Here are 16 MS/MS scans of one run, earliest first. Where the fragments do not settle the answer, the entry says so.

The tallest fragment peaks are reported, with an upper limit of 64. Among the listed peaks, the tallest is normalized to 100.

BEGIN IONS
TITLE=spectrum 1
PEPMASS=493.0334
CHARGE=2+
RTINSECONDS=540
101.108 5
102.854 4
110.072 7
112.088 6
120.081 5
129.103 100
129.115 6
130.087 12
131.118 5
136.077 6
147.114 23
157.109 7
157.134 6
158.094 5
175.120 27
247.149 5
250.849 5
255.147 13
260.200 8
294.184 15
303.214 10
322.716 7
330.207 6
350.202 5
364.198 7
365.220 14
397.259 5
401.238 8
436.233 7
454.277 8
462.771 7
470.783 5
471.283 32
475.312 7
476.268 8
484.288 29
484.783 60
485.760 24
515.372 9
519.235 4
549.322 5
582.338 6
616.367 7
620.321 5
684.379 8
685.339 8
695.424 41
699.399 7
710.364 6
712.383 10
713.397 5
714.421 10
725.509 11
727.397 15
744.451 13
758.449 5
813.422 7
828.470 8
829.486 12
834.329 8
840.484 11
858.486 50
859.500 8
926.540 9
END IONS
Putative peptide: unidentified
Observed mass: 984.052 Da

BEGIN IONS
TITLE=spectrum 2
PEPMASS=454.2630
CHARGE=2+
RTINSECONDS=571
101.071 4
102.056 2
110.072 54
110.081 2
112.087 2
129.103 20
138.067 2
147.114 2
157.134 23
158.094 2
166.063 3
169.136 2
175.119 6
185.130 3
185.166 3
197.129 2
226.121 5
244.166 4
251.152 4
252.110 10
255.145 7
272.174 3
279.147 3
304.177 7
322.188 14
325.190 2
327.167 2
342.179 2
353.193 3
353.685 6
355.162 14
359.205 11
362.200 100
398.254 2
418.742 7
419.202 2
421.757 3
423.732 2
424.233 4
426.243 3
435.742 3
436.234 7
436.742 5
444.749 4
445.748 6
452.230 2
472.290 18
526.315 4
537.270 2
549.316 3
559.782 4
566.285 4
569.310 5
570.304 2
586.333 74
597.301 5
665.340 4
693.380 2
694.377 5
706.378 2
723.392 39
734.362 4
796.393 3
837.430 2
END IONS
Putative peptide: AIHNLSPR [secure, 98%]
Backbone bonds with an ion: 7 of 7 | Observed mass: 906.511 Da
Assignments: 362.200 (y6^2), 586.333 (y5), 110.072 (imm(H)), 723.392 (y6), 157.134 (a2), 472.290 (y4), 322.188 (b3), 359.205 (y3), 252.110 (int. HN), 304.177 (b3-H2O), 255.145 (y2-NH3), 436.234 (b4), 418.742 (y7^2), 353.685 (y6-NH3^2), 175.119 (y1), 445.748 (prec-NH3^2), 569.310 (y5-NH3), 251.152 (int. IH), 185.130 (b2), 272.174 (y2), 353.193 (y6-H2O^2), 549.316 (b5), 112.087 (imm(R-NH3)), 158.094 (y1-NH3), 342.179 (y3-NH3), 419.202 (b4-NH3), 452.230 (int. HNLS)

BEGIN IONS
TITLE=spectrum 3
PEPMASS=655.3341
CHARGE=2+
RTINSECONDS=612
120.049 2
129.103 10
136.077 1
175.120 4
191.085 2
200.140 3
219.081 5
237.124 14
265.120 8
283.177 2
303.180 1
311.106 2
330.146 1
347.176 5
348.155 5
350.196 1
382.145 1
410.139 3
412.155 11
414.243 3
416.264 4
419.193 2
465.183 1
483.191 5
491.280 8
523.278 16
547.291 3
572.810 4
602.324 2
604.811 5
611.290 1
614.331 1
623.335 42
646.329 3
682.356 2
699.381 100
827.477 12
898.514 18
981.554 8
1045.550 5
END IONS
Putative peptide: no peptide assigned
Observed mass: 1308.654 Da

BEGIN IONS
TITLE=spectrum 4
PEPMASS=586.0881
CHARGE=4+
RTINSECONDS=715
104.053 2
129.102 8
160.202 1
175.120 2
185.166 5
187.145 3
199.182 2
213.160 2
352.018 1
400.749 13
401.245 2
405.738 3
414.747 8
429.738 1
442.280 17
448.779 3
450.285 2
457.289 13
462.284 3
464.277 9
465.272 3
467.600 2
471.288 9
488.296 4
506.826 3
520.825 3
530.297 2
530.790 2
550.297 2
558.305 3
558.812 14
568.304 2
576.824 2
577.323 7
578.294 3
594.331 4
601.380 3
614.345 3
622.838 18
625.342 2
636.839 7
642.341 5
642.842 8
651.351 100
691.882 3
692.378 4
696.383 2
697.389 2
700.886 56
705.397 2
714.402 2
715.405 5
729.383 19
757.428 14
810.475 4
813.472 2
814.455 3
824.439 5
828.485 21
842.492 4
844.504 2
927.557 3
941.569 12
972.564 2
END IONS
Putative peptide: MKDLRIALVQMQVNIGDVK(ac)K [uncertain, 50%]; else MKDLRIALVQMQVNIGDVKK(ac) [outside chance, 30%]; else something else [outside chance, 20%]
These differ only in where the modification sits.
Observed mass: 2340.323 Da
Assignments, assuming the first: 651.351 (y11^2), 700.886 (y12^2), 828.485 (b7), 757.428 (y13^2), 941.569 (b8), 471.288 (b8^2), 642.842 (y11-NH3^2), 414.747 (b7^2), 129.102 (y1-H2O), 642.341 (y11-H2O^2), 810.475 (b7-H2O), 692.378 (y12-NH3^2), 927.557 (y16^2), 520.825 (b9^2), 462.284 (b8-H2O^2), 691.882 (y12-H2O^2), 405.738 (b7-H2O^2), 714.402 (b12^2), 705.397 (b12-H2O^2), 467.600 (y12^3), 104.053 (imm(M))

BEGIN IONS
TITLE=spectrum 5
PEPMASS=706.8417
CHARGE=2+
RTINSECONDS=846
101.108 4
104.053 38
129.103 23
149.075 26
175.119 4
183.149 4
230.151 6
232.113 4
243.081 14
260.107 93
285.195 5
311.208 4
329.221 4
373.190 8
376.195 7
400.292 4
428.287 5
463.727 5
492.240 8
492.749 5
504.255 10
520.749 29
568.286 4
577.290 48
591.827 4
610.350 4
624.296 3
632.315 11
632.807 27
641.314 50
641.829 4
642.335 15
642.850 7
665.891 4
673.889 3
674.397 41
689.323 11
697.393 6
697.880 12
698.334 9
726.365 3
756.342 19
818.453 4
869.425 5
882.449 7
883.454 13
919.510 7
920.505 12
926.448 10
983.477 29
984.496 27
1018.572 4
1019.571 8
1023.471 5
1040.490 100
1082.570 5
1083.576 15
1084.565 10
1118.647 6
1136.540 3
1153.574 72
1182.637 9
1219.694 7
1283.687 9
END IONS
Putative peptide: not identified
Observed mass: 1411.669 Da
Seems to contain ions of: KTVVTGVEM(ox)FRK/2 at m/z 705.89, with 230.151 (b2), 329.221 (b3), 428.287 (b4), 726.365 (y5), 882.449 (y7), 1082.570 (y9)

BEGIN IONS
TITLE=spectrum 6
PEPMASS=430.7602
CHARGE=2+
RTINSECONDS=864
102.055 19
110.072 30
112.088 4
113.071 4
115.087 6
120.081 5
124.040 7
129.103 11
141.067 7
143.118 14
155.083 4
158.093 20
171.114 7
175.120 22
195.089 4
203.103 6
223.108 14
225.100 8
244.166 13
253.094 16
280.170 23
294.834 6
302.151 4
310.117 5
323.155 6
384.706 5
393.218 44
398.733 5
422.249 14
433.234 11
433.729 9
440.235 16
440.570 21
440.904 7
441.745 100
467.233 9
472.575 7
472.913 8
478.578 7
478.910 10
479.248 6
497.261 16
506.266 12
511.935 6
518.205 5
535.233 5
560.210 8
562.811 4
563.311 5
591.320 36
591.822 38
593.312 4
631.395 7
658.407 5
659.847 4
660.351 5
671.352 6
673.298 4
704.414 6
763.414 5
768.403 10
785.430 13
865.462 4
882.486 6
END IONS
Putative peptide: RLFPTAR [uncertain, 50%]; else something else [uncertain, 50%]
Observed mass: 859.506 Da
Assignments: 591.320 (y5), 175.120 (y1), 158.093 (y1-NH3), 422.249 (prec-NH3^2), 704.414 (y6), 120.081 (imm(F)), 112.088 (imm(R-NH3))

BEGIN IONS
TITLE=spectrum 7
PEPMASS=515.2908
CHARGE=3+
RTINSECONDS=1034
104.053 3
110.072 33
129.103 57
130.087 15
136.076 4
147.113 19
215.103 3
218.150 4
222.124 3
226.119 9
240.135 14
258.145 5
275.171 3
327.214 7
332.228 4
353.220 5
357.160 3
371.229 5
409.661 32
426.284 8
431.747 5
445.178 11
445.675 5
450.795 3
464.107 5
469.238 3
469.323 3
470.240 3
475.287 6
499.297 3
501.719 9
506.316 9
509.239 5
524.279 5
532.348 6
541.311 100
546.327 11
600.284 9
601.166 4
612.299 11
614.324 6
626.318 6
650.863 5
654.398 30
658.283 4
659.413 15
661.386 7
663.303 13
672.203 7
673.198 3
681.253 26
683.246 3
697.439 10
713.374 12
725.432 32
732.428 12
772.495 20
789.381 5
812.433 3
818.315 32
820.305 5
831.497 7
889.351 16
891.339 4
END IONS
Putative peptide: GK(ac)PQM(ox)IVAETVKGK [uncertain, 50%]; else (ac)-GKPQM(ox)IVAETVKGK [uncertain, 40%]
These differ only in where the modification sits.
Observed mass: 1542.851 Da
Assignments, assuming the first: 129.103 (y1-H2O), 147.113 (y1), 130.087 (y1-NH3), 732.428 (y7), 713.374 (b6), 600.284 (b5), 831.497 (y8), 661.386 (y6), 532.348 (y5), 332.228 (y3), 812.433 (b7), 104.053 (imm(M))

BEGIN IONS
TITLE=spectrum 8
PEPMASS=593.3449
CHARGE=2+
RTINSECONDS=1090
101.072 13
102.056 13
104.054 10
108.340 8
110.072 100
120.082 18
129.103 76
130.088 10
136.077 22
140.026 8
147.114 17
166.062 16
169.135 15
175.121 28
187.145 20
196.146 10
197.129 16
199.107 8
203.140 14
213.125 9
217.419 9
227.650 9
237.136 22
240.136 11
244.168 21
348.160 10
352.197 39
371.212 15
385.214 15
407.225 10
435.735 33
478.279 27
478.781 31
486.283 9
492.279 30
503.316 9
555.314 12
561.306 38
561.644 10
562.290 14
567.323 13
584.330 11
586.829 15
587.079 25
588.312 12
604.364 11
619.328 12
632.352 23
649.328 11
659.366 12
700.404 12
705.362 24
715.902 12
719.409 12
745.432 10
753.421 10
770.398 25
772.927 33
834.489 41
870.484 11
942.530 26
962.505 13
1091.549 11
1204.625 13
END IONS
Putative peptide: unidentified
Observed mass: 1184.675 Da

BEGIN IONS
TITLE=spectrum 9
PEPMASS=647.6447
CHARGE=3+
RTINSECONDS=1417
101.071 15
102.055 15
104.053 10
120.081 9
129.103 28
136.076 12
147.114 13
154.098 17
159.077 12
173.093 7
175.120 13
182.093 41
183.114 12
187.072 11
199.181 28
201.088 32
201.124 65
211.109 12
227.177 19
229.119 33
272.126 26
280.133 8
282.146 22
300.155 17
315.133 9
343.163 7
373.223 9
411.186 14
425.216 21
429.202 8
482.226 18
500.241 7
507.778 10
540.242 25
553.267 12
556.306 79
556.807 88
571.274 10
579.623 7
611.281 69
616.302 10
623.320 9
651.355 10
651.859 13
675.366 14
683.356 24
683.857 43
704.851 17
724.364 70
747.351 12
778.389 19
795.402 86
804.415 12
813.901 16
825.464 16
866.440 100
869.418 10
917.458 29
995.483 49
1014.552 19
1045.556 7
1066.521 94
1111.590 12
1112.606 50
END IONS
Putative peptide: no reliable match
Observed mass: 1939.912 Da
Seems to contain ions of: EVAEAALADYSR/2 at m/z 647.82, with 175.120 (y1), 229.119 (b2), 300.155 (b3), 425.216 (y3), 540.242 (y4), 571.274 (b6), 611.281 (y5), 724.364 (y6), 795.402 (y7), 866.440 (y8), 995.483 (y9), 1066.521 (y10)

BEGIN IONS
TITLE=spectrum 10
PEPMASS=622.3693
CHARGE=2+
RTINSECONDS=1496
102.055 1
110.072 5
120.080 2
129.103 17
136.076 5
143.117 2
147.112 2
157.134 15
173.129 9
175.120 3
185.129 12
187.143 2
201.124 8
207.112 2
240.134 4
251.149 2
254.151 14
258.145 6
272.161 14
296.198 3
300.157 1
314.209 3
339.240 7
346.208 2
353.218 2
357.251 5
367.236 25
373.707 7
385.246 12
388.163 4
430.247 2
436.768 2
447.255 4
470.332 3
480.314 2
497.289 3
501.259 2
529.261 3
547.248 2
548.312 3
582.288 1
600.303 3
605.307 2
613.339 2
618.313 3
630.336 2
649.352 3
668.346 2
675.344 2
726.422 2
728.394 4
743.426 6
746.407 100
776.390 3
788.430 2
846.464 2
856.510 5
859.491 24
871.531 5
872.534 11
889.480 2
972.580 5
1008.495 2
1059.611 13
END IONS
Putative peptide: not identified
Observed mass: 1242.724 Da

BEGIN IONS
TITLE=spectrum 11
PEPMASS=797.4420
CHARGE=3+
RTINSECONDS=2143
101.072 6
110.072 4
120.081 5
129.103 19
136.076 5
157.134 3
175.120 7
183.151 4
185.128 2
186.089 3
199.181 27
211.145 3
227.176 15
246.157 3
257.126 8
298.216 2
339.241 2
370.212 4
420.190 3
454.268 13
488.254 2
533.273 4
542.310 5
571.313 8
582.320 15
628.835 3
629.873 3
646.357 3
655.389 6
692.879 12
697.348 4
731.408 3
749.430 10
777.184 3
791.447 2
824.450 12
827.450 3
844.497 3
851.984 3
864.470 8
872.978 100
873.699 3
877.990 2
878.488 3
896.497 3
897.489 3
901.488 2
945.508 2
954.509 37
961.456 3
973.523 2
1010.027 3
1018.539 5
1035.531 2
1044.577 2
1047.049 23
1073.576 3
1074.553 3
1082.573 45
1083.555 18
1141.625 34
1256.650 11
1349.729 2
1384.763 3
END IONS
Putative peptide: LIAGQYPPYEQVIPREFITR [probable, 90%]
Backbone bonds with an ion: 8 of 19 | Observed mass: 2389.304 Da
Assignments: 872.978 (y14^2), 1082.573 (y18^2), 954.509 (y15^2), 199.181 (a2), 1047.049 (y17^2), 227.176 (b2), 824.450 (y13^2), 864.470 (y14-NH3^2), 257.126 (int. AGQ), 175.120 (y1), 101.072 (imm(Q)), 1018.539 (y16^2), 136.076 (imm(Y)), 120.081 (imm(F)), 183.151 (int. IP-CO), 370.212 (int. IAGQ), 211.145 (int. IP), 420.190 (int. AGQY), 186.089 (int. GQ), 1010.027 (y16-NH3^2), 157.134 (int. IA-CO), 629.873 (y10^2), 646.357 (b6), 945.508 (y15-H2O^2), 298.216 (b3), 901.488 (y7-NH3), 185.128 (int. IA)

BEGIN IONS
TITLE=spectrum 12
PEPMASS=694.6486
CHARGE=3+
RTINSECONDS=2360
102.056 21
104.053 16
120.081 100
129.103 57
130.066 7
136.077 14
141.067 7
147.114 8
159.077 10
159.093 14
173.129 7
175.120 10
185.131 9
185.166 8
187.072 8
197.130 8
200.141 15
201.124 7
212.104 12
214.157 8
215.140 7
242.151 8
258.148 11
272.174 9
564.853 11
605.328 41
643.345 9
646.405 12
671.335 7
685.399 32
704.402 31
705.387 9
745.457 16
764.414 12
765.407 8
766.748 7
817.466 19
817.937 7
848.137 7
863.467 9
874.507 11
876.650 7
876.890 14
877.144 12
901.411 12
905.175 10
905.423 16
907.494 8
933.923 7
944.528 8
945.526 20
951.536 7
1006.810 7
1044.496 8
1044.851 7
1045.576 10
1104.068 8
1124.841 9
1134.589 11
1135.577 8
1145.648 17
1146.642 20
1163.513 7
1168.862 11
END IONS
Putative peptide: no confident match
Observed mass: 2080.924 Da

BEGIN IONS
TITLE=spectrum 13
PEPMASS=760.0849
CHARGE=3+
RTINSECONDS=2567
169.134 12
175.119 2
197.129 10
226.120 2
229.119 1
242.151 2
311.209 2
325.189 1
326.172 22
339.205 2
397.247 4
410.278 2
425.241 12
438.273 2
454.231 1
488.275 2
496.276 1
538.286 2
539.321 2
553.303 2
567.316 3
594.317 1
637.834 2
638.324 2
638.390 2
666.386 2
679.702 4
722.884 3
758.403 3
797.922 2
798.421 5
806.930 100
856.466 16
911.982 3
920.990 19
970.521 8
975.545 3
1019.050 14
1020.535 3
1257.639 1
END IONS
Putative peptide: no peptide assigned
Observed mass: 2277.233 Da

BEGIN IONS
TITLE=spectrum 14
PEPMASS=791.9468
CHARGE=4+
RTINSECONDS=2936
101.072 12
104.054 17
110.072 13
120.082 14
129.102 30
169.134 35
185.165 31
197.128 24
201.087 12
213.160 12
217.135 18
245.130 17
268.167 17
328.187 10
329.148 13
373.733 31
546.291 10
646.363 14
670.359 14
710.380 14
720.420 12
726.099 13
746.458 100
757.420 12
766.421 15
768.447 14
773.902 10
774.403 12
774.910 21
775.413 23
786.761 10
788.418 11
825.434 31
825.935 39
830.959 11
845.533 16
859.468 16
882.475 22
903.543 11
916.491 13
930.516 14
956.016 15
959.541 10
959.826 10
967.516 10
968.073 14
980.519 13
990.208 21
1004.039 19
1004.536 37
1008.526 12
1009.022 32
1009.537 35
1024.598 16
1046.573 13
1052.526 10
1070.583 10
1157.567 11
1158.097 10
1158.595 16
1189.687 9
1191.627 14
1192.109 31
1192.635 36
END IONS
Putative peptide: unassigned
Observed mass: 3163.758 Da

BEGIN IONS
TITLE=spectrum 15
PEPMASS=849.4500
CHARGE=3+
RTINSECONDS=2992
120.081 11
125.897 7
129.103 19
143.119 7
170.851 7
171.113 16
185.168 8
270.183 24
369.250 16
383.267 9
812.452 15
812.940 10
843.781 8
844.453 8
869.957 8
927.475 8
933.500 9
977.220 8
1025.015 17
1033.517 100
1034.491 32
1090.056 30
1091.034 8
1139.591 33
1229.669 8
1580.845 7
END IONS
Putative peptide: no reliable match
Observed mass: 2545.328 Da

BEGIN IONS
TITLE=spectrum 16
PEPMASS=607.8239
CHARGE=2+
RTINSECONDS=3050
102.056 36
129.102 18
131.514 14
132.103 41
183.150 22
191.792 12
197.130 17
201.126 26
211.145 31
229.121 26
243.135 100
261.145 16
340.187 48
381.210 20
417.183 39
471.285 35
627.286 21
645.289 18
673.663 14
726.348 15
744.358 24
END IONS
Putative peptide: not identified
Observed mass: 1213.633 Da

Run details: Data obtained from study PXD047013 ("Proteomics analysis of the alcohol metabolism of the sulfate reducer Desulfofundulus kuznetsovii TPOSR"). Sample organism: Desulfofundulus sp. TPOSR. Experimental condition: strain: TPOSR (DSM 110707); genome: GCF_011393055.1; material: cells; treatment: lactate (20 mM) as electron donor; time: mid-exponential phase. Digestion was done with trypsin. The measurements used Orbitrap Exploris 480 as the mass spectrometer and HCD for fragmentation.